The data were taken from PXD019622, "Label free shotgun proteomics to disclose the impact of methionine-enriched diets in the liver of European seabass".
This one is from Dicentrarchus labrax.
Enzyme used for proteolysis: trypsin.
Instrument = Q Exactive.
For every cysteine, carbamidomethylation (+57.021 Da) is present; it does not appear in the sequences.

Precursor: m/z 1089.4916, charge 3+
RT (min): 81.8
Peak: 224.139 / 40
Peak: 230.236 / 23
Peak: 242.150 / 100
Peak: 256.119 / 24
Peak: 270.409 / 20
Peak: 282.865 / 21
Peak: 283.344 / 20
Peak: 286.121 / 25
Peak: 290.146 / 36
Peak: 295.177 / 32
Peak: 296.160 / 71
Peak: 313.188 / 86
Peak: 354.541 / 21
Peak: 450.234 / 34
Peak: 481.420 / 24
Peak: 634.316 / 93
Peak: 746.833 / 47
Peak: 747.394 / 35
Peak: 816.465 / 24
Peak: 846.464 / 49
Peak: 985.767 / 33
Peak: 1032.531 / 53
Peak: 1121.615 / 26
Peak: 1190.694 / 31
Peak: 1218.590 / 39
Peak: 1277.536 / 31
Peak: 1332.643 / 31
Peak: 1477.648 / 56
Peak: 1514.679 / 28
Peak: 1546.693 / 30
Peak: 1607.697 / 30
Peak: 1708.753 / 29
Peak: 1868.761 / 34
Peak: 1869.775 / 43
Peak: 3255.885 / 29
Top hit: QLAPGMVQQMQSVCTDCNGEGEVISEKDR 99%
Modified residues: only the fixed ones
Chemical formula: C130H216N40O50S4
Precursor mass error: +1.8 ppm
Intensity explained: 74%
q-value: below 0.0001
Protein match: DnaJ homolog subfamily A member 2 (dnaja2a, A0A8C4F5Q2)
Protein positions: 186-214
Species: Dicentrarchus labrax
Order not shown by the fragments: Q1-L2, P4-V13, G19-E20, G21-E22, S25-K27
Assigned peaks: 242.150 is b2, 634.316 is y5, 313.188 is b3, 296.160 is b3-17, 1477.648 is y26^2+, 1032.531 is y9, 846.464 is y7, 746.833 is y13^2+, 1869.775 is y16 13C, 224.139 is b2-18, 1218.590 is y11, 290.146 is y2, 747.394 is y6, 450.234 is b5-17, 1868.761 is y16, 295.177 is b3-18, 1332.643 is y12, 1607.697 is y14, 1546.693 is b28^2+, 1708.753 is y15, 286.121 is int(PGM)